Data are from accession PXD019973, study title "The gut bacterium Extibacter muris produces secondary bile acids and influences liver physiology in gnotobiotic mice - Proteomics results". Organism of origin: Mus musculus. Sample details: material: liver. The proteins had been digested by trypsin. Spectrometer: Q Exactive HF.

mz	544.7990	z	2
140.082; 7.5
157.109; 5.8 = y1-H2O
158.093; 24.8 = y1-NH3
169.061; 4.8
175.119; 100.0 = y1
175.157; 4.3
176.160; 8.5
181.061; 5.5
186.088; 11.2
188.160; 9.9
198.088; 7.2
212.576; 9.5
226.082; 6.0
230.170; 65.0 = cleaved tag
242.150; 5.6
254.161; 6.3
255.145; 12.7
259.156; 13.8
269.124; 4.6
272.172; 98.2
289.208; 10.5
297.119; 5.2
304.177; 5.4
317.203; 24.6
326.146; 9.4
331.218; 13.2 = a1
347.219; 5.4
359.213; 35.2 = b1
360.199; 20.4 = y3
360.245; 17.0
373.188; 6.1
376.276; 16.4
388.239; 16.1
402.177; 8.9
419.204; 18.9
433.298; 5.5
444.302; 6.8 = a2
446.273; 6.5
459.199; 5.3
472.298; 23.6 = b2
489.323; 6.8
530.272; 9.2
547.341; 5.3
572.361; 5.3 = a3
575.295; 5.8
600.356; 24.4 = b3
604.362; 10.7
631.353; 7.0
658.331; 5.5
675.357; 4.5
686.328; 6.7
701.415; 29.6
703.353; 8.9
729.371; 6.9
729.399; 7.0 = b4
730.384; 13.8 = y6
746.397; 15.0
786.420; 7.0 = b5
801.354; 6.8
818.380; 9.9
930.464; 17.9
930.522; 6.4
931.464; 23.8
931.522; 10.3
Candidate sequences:
1) [+229.1629]-ELQEGQR	99%
Calculated monoisotopic mass: 1087.5825 Da | Precursor error: +0.9 ppm | Protein match: Cystathionine beta-synthase (Cbs, Q91WT9) | Residues: 360-366 | Taxon: Mus musculus | Measured neutral mass: 1087.583 Da | Order not fixed by the main ion series: none